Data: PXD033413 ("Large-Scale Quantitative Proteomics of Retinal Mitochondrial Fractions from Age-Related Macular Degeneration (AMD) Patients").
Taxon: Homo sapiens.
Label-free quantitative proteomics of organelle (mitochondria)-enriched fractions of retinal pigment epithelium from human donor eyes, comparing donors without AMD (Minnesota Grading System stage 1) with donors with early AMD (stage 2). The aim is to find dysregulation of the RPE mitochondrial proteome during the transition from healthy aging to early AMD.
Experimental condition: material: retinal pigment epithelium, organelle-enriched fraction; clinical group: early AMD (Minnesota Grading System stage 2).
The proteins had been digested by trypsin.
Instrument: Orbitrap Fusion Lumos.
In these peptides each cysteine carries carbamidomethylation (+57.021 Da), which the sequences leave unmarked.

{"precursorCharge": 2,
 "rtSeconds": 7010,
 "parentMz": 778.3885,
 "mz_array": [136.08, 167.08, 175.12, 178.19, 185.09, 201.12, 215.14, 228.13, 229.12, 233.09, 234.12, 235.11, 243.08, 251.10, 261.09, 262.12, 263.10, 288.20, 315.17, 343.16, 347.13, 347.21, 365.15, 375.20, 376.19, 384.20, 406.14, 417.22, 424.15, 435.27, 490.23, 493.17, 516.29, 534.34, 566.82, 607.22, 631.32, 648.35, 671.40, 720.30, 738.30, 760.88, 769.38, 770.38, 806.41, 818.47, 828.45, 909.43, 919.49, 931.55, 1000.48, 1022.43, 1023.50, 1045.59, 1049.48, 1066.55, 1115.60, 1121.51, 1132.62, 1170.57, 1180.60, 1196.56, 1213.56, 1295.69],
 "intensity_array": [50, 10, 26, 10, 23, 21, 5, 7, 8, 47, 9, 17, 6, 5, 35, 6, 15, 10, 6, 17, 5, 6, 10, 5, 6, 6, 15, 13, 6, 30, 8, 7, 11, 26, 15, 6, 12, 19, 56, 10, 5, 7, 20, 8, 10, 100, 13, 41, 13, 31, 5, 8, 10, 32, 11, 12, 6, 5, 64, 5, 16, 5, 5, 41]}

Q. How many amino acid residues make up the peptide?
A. It contains 12 residues.

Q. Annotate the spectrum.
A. 136.08 (immonium Y) | 175.12 (y1) | 228.13 (NI internal) | 233.09 (a2) | 243.08 (b2-H2O) | 251.10 (YS internal) | 261.09 (b2) | 288.20 (y2) | 315.17 (SNI internal) | 347.13 (YSN-H2O internal) | 365.15 (YSN internal) | 375.20 (NIF internal) | 384.20 (FHV internal) | 406.14 (b3-H2O) | 424.15 (b3) | 435.27 (y3) | 493.17 (b4-H2O) | 534.34 (y4) | 566.82 (y9^2) | 607.22 (b5-H2O) | 648.35 (y10^2) | 671.40 (y5) | 720.30 (b6-H2O) | 769.38 (prec-H2O^2) | 818.47 (y6) | 931.55 (y7) | 1022.43 (b8) | 1045.59 (y8) | 1115.60 (y9-NH3) | 1121.51 (b9) | 1132.62 (y9) | 1295.69 (y10)

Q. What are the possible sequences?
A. EMYSNIFHVFIR
Confidence in the match: 0.99

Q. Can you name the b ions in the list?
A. b2, b3, b8 and b9.

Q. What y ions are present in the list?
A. y1, y2, y3, y4, y5, y6, y7, y8, y9 and y10.

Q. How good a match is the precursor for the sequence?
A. Calc. m/z 778.3899, error -1.8 ppm.

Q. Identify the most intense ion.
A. The peak at m/z 818.47 is the ion y6, which here means the last 6 residues (FHVFIR), charge 1+.